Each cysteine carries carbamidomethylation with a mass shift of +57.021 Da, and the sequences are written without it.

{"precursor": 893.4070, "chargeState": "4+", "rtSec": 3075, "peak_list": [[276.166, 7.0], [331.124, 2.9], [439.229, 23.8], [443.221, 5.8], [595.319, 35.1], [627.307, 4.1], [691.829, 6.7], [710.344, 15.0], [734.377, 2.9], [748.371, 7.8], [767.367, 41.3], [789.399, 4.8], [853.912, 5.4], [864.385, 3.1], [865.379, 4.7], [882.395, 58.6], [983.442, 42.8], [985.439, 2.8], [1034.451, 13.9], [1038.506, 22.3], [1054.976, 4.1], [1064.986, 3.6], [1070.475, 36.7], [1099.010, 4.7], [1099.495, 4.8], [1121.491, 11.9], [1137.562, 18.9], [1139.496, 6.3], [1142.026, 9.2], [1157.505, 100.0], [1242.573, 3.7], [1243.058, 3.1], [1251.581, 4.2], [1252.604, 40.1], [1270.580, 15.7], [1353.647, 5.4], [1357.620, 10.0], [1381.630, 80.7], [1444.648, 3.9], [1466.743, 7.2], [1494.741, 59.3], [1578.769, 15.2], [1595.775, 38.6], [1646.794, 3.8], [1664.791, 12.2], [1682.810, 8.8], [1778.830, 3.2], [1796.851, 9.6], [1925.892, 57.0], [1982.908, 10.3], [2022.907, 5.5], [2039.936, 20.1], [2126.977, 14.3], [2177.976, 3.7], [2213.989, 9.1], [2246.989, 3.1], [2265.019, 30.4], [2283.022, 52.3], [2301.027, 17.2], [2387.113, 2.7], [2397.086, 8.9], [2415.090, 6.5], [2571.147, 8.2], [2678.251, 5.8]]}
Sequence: HGGRPIGSFEVDEITSNEGGSSSISSTN[Deamidated]GDGVYTR
Estimated probability: 0.99
Molecular formula: C147H228N44O60; Theoretical neutral mass: 3569.6142 Da; Error: -4.3 ppm; Share of listed intensity explained: 75%; Protein: Glycogen debranching enzyme (SMACR_01428, A0A8S8ZXT7); Position in protein: 633-667; Taxon: Sordaria macrospora; Order not shown by the fragments: H1-E10, V11-D12, E13-I14, G31-V32, T34-R35
Assignments:
- y2, 276.166
- int. SNE, 331.124
- y3, 439.229
- y5, 595.319
- y6, 710.344
- y7, 767.367
- y8-18, 864.385
- y8, 882.395
- y9, 983.442
- b10, 1038.506
- b21-18^2+, 1054.976
- y10, 1070.475
- y11-18, 1139.496
- b23-18^2+, 1142.026
- y11, 1157.505
- b25-17^2+, 1242.573
- b12, 1252.604
- y12, 1270.580
- y13, 1357.620
- y14, 1444.648
- a14, 1466.743
- b14, 1494.741
- b15, 1595.775
- b16-18, 1664.791
- b16, 1682.810
- b17-18, 1778.830
- b17, 1796.851
- b18, 1925.892
- b19, 1982.908
- b20-17, 2022.907
- b20, 2039.936
- b21, 2126.977
- b22, 2213.989
- b23-18, 2283.022
- b23, 2301.027
- b24-17, 2397.086
- b26-17, 2571.147

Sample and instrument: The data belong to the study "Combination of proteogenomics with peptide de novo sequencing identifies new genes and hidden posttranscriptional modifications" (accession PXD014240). Biological source: Sordaria macrospora. Conditions of this sample: strain: R19027 (wild type); genotype: wild type; genome: PRJNA391581; material: mycelium; time: 7 days; medium: BMM liquid medium; method: trypsin digestion, pH 8. Proteins were digested with trypsin.